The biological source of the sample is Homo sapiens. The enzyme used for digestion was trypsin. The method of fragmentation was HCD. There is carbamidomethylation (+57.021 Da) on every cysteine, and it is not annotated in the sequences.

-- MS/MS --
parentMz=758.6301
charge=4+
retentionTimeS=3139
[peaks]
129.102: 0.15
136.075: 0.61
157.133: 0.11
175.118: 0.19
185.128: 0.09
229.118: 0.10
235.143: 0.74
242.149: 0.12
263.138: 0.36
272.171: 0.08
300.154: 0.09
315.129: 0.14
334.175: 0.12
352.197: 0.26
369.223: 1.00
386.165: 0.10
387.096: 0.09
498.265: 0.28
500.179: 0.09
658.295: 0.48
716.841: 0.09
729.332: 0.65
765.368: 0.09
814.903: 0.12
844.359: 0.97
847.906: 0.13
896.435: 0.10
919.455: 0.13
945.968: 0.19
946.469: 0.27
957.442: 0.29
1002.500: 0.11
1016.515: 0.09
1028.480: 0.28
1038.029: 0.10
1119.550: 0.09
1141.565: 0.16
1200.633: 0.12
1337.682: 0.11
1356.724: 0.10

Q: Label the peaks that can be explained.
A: 175.118 y1 +R | 272.171 y2 +P | 369.223 y3 +P | 498.265 y4 +E | 658.295 y5 +C | 729.332 y6 +A | 844.359 y7 +D | 957.442 y8 +I | 1028.480 y9 +A | 1141.565 y10 +L | 1337.682 y12 +PV | 263.138 b2 +VY | 334.175 b3 +A | 847.906 b17²⁺ | 896.435 b18²⁺ +P | 945.968 b19²⁺ +V | 1002.500 b20²⁺ +L | 1038.029 b21²⁺ +A | 352.197 y3-NH3 | 235.143 a2 | 157.133 int LA-CO | 185.128 int LA | 229.118 int ID | 300.154 int AID | 315.129 int AEN | 386.165 int AENA | 136.075 immonium Y | 946.469 b19²⁺ 13C

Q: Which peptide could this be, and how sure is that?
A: VYAENAAGVGKPSHPSEPVLAIDACEPPR [high, 99%]

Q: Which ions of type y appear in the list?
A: y1, y2, y3, y4, y5, y6, y7, y8, y9, y10 and y12.

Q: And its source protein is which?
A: Titin (TTN, Q8WZ42), residues 27671 to 27699.

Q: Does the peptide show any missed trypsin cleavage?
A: Missed cleavages: none.

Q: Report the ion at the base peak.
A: The peak at m/z 369.223 is the ion y3, which here means the last 3 residues (PPR), charge 1+.